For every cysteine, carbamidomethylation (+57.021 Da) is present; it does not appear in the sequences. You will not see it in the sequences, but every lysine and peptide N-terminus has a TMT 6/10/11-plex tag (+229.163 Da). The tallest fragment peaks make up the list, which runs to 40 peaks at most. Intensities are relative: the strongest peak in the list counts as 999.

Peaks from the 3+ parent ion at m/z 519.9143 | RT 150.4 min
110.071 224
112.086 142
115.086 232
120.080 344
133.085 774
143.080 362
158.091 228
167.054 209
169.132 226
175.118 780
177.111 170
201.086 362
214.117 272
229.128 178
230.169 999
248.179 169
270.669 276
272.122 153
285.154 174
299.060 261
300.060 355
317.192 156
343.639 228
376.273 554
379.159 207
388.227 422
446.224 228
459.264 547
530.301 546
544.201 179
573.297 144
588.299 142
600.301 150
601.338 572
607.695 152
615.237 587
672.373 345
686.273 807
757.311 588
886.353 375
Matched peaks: {"175.118": "y1 +R", "317.192": "y3 +AA", "388.227": "y4 +A", "459.264": "y5 +A", "530.301": "y6 +A", "601.338": "y7 +A", "672.373": "y8 +A", "544.201": "b2 +S(ph)M(ox)", "615.237": "b3 +A", "686.273": "b4 +A", "757.311": "b5 +A", "886.353": "b6 +E", "158.091": "y1-NH3", "229.128": "y2-NH3", "446.224": "b2-H3PO4", "588.299": "b4-H3PO4", "115.086": "int AA-CO", "143.080": "int AA", "201.086": "int AE", "214.117": "int AAA", "272.122": "int AAE", "285.154": "int AAAA", "112.086": "imm R-NH3", "230.169": "cleaved tag"}
ID: S(ph)M(ox)AAAEAAAAAAAR
Chance of being right: 99%
Modified residues: phosphorylation on S1 and oxidation on M2
Elemental formula: C57[13C]4H106N18[15N]O24PS
Intensity explained: 68%
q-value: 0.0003
Protein: Uncharacterized protein (CHLRE_14g630200v5, A0A2K3CYM6)
Species: Chlamydomonas reinhardtii
Observed mass: 1556.721 Da

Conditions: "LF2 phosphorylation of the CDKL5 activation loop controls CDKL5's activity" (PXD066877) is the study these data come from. The sample material stems from Chlamydomonas reinhardtii. Sample details: method: TMT 6-plex, Q Exactive Plus. Peptides were produced with trypsin as the protease. Ion dissociation was performed by HCD.